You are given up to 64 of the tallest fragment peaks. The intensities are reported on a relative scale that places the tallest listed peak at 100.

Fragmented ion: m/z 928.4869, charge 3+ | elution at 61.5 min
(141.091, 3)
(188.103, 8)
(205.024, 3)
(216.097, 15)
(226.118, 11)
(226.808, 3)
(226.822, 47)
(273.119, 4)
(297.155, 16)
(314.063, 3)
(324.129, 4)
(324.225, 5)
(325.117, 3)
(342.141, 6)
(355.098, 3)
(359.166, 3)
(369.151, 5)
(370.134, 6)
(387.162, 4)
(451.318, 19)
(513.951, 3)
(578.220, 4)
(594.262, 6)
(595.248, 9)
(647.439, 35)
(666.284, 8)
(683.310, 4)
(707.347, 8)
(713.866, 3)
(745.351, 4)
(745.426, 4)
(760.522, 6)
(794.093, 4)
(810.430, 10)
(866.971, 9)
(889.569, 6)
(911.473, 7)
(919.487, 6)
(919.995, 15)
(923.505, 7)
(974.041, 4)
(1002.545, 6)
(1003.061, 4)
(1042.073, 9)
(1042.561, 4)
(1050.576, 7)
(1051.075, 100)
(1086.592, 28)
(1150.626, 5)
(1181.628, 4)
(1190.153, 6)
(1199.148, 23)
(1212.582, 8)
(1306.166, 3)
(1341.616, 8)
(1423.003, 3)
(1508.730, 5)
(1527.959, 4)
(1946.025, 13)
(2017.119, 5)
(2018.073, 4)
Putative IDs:
1. NTGNPQAPGTLIGASRDEDELPVK[+304.2071] (confidence 99%)
Modifications: a TMTpro tag on K24; Molecular formula: C112[13C]7H196N32[15N]2O42; Calculated monoisotopic mass: 2782.4422 Da; Precursor error: -1.2 ppm; Explained intensity: 65%; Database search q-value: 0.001; Order not shown by the fragments: N1-T2, G13-D19, P22-V23
Fragment matches: 188.103 a2; 216.097 b2; 226.118 int PQ; 273.119 b3; 297.155 int PQA; 324.225 y3²⁺; 359.166 a4; 369.151 b4-H2O; 370.134 b4-NH3; 387.162 b4; 451.318 y1; 594.262 b6-H2O; 595.248 b6-NH3; 647.439 y3; 666.284 b7-NH3; 683.310 b7; 760.522 y4; 810.430 y12²⁺; 866.971 y13²⁺; 889.569 y5; 923.505 y14²⁺; 974.041 y15²⁺; 1002.545 y16²⁺; 1042.073 y17-H2O²⁺; 1042.561 y17-NH3²⁺; 1051.075 y17²⁺; 1086.592 y18²⁺; 1150.626 y19²⁺; 1190.153 y20-H2O²⁺; 1199.148 y20²⁺

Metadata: enzyme=trypsin. Spectra were acquired on Orbitrap Fusion Lumos.